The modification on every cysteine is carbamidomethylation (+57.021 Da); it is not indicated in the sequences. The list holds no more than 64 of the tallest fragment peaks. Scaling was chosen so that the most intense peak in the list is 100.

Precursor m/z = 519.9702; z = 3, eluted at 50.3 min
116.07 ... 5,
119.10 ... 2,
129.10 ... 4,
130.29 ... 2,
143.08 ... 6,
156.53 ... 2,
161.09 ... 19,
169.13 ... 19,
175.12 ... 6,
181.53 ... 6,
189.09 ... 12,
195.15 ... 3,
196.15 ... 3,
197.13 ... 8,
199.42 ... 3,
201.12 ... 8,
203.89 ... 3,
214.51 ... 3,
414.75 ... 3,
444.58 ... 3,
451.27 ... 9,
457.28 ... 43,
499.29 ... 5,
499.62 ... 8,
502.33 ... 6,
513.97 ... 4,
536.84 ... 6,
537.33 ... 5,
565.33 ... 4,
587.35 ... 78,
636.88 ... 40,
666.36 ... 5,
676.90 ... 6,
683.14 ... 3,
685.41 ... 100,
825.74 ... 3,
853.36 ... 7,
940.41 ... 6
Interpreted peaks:
175.12 y1 +R
502.33 y4 +TLI
587.35 y10++
636.88 y11++ +V
685.41 y12++ +P
457.28 y12+++
189.09 b2 +TS
161.09 a2
513.97 prec-H2O+++
169.13 internal PV-CO
197.13 internal PV
201.12 internal VT
Likeliest peptide: TSPVTARTLETLIR
Confidence: 0.90
Molecular formula: C67H120N20O22
Calculated monoisotopic mass: 1556.8886 Da
Mass error: +0.1 ppm
Matched intensity: 75%
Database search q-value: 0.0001
From protein: DNA replication licensing factor MCM3 (MCM3, P25205)
Position in protein: 610-623
Protein's organism: Homo sapiens

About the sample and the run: The sample under study is from Homo sapiens. Cleavage enzyme: trypsin. Instrument: Orbitrap Eclipse; fragmentation: HCD.